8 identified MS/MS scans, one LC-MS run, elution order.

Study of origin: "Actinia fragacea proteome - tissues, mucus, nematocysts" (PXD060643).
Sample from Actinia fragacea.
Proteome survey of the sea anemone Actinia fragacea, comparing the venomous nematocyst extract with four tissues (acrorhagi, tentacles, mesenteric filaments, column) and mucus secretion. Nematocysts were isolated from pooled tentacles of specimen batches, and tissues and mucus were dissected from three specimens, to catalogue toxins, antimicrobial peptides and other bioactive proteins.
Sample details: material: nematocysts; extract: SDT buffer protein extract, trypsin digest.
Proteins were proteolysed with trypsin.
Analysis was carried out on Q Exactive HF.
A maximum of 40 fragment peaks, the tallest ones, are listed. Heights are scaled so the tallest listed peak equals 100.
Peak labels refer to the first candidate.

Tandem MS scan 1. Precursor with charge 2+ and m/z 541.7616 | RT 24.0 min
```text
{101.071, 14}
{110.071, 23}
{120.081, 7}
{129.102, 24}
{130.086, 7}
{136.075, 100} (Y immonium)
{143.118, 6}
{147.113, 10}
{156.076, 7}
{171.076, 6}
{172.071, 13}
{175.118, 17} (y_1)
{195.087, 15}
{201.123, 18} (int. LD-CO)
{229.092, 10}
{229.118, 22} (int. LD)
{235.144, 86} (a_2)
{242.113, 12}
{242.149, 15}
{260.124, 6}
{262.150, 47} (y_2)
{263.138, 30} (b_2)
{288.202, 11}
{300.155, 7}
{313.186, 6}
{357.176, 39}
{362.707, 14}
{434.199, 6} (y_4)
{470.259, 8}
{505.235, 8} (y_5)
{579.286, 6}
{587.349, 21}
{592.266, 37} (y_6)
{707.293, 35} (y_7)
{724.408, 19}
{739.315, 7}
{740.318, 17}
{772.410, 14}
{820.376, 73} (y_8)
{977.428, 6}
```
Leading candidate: YVLDSAGDSR
Confidence: near certain

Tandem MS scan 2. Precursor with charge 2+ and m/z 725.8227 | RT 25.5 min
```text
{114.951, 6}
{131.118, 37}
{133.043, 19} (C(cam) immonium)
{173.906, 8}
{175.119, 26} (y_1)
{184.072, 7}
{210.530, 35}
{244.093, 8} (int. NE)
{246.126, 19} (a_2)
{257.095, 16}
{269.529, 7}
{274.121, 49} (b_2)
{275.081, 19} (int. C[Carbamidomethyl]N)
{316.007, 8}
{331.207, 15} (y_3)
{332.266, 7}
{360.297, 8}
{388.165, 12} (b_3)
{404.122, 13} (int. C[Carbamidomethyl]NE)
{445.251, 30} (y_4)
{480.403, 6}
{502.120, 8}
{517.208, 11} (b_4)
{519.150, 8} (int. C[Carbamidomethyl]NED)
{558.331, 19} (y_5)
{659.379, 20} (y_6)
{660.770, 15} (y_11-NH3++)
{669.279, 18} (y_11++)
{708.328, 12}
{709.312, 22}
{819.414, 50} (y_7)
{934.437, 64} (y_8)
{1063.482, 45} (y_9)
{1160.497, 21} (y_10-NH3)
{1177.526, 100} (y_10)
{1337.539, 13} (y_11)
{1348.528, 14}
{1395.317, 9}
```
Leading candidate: IC[Carbamidomethyl]NEDC[Carbamidomethyl]TINGVR
Confidence: near certain

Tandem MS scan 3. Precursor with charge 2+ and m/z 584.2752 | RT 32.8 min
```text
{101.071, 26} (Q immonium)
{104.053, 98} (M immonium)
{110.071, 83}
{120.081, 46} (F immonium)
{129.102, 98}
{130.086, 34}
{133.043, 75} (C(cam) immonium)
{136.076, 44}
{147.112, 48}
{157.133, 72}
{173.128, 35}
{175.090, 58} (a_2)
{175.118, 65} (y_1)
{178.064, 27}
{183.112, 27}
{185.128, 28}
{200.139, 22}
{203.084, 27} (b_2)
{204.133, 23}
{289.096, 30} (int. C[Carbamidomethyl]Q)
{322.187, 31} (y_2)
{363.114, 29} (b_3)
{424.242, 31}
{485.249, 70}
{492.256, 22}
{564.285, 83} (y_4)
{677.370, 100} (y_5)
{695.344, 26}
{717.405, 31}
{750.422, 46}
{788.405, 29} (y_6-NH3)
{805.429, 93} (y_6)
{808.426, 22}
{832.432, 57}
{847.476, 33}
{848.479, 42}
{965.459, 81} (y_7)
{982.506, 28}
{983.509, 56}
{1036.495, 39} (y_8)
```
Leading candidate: MAC[Carbamidomethyl]QLNQFR
Confidence: near certain

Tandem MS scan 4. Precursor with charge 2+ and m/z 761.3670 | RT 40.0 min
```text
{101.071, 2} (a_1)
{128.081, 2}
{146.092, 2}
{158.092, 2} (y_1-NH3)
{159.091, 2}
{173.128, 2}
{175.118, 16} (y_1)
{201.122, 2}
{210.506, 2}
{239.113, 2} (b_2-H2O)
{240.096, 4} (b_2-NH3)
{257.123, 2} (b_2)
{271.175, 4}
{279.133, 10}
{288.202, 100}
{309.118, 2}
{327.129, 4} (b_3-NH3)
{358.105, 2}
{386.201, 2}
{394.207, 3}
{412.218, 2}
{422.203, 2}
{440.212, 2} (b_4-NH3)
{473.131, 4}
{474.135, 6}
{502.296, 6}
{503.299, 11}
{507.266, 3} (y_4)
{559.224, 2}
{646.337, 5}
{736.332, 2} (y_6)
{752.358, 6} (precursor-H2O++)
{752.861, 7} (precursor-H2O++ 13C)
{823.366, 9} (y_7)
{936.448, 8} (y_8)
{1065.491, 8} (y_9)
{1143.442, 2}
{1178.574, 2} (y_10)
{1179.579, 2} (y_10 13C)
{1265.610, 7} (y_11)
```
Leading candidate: QQSIELSNDNFAR
Confidence: near certain

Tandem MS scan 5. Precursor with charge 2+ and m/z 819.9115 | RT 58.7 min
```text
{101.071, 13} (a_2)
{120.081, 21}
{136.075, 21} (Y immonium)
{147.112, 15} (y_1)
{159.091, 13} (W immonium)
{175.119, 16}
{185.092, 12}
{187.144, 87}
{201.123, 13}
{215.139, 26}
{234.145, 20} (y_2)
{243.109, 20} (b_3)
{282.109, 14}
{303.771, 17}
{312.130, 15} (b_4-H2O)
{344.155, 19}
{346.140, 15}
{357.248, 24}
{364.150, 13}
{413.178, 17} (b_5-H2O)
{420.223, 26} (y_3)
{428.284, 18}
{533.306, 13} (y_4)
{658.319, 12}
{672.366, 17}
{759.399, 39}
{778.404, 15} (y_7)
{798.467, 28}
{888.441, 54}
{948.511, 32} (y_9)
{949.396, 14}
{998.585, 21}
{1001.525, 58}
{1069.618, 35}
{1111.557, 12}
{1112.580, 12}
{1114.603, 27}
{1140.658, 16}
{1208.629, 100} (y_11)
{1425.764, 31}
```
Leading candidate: GANSTPYGLSASIWSK
Confidence: near certain

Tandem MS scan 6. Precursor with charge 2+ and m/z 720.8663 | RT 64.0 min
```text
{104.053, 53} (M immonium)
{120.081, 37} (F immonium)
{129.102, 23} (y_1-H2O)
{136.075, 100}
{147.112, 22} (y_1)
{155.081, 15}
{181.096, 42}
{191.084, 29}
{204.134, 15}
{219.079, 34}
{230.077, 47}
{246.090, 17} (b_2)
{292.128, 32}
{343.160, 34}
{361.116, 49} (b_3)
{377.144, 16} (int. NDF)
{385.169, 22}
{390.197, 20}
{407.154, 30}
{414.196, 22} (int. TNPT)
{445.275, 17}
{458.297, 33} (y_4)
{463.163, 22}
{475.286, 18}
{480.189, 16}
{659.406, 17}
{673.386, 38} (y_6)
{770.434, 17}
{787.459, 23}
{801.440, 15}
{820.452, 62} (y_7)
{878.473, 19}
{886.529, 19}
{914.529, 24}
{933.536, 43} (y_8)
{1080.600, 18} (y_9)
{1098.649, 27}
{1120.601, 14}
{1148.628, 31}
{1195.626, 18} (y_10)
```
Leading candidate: MNDFLFTNPTIK
Confidence: near certain
Looks chimeric with: YQDFVQALTQVK (2+, m/z 720.38): b_2 292.128 | b_3 407.154 | y_4 475.286 | y_6 659.406 | y_7 787.459 | y_8 886.529 | y_10 1148.628

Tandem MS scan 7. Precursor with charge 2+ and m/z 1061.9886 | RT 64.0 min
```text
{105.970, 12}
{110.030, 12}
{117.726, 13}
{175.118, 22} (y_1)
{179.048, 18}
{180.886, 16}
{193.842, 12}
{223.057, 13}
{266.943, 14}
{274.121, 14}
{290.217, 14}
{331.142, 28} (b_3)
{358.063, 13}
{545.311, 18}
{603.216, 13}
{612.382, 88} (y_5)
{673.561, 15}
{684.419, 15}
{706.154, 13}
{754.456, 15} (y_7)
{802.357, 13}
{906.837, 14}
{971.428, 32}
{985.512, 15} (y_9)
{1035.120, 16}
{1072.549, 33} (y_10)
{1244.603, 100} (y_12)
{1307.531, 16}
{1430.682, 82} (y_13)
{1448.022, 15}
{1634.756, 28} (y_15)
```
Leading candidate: IGC[Carbamidomethyl]ASGFWGDSAC[Carbamidomethyl]AAPQLVR
Confidence: very likely

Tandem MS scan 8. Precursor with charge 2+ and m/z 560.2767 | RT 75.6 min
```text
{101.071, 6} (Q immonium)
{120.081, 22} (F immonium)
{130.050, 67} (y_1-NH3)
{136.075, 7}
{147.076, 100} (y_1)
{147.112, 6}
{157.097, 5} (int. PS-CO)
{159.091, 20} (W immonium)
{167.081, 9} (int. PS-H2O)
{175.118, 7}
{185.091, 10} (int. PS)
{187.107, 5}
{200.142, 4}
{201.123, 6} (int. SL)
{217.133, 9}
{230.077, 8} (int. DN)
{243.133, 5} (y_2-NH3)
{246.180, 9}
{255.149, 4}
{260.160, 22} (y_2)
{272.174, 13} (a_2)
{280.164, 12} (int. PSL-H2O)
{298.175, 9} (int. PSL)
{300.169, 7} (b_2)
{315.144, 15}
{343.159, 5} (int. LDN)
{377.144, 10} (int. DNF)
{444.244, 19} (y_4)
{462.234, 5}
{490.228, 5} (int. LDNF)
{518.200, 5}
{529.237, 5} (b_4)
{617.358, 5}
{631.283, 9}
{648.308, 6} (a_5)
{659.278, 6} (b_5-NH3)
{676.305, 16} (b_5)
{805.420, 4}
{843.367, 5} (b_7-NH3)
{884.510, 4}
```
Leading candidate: WLDNFPSLQ
Confidence: near certain